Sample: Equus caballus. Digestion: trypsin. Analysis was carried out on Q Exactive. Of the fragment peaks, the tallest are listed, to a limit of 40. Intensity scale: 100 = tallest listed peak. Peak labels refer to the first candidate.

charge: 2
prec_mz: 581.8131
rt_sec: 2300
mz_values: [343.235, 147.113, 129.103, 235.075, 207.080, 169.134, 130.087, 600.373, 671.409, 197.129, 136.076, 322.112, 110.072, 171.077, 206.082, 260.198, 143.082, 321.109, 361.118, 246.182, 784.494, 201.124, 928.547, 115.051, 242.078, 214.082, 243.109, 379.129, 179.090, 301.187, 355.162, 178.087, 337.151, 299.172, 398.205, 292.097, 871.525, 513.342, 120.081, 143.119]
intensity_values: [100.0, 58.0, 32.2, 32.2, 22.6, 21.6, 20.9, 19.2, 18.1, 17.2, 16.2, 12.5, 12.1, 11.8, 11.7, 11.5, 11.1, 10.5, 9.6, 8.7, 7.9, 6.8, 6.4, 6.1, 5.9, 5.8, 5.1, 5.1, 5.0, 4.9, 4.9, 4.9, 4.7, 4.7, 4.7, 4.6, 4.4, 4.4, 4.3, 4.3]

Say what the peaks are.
{"129.103": "y1-H2O", "130.087": "y1-NH3", "147.113": "y1", "169.134": "internal-PV-CO", "171.077": "b2-CH4SO", "197.129": "internal-PV", "201.124": "internal-SL", "207.080": "a2", "235.075": "b2", "246.182": "y2", "292.097": "b3", "343.235": "y3", "361.118": "b4-H2O", "379.129": "b4", "513.342": "y5", "600.373": "y6", "671.409": "y7", "784.494": "y8", "871.525": "y9", "928.547": "y10"}

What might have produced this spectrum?
M[Oxidation]SGSLASGIPVK
Est. probability: 99%
Could also be: none in contention

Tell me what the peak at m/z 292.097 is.
The ion b3 accounts for m/z 292.097: the first 3 residues (MSG), charge 1+.

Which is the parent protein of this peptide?
C4a anaphylatoxin (LOC100059239, A0A9L0R7H5), residues 393 to 404.

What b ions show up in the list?
b2, b3 and b4.

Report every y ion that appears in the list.
y1, y2, y3, y5, y6, y7, y8, y9 and y10.